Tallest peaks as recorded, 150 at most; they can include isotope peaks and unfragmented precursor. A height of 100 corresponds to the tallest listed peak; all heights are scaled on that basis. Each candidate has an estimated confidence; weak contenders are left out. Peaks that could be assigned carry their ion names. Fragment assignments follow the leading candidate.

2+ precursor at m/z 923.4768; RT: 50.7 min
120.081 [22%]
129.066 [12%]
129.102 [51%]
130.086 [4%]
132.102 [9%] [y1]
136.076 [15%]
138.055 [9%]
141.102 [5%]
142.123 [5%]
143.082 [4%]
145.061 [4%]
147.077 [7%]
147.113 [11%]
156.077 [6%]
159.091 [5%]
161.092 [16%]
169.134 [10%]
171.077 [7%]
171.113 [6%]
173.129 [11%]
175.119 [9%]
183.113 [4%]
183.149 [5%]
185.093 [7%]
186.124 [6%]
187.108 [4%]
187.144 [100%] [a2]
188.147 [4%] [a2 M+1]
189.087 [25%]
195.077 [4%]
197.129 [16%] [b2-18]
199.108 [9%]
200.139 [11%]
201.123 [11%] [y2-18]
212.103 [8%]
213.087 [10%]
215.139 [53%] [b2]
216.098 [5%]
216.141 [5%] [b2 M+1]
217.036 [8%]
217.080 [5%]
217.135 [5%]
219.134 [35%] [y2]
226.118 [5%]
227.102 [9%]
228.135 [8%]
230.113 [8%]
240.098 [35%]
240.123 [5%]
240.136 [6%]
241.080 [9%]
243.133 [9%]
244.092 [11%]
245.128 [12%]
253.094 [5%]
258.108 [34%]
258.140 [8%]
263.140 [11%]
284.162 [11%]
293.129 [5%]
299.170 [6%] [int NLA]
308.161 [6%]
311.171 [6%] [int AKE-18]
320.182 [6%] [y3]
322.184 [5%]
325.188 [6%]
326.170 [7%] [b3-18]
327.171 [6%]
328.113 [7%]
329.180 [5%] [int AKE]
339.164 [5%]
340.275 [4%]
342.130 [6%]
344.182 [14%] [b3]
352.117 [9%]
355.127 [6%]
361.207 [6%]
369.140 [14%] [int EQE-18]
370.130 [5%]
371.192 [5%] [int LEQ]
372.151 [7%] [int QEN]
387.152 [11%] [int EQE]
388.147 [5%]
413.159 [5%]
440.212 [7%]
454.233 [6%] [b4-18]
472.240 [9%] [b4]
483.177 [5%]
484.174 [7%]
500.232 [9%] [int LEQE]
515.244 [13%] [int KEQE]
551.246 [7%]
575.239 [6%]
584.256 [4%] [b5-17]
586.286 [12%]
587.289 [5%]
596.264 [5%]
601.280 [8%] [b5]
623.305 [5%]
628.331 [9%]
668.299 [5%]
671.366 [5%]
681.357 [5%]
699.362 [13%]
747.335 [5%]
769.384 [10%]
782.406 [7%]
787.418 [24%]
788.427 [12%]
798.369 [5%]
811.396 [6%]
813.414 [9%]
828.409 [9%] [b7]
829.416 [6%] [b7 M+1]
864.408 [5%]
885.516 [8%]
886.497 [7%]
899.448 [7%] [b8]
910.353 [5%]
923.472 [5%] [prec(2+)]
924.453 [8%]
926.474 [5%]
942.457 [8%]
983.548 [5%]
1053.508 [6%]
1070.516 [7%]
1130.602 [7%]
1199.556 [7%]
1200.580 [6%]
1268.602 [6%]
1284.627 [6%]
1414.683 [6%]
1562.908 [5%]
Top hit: TLEQENLAKEQEITSL (confidence 0.99)
Modified residues: none
Chemical formula: C78H132N20O31
Calculated mass: 1844.9367 Da
Precursor error: +1.3 ppm
Cleavages seen: 9 of 15
Neutral mass: 1844.939 Da
Termini: one end was not made by the enzyme
Residues the ladder does not order: T1-L2, N6-L7, K9-I13

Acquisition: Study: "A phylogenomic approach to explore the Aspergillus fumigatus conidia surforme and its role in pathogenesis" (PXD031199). Sample details: material: conidial surface peptides (trypsin shaving); medium: potato dextrose agar. Proteins were digested with trypsin. Spectra from Q Exactive HF.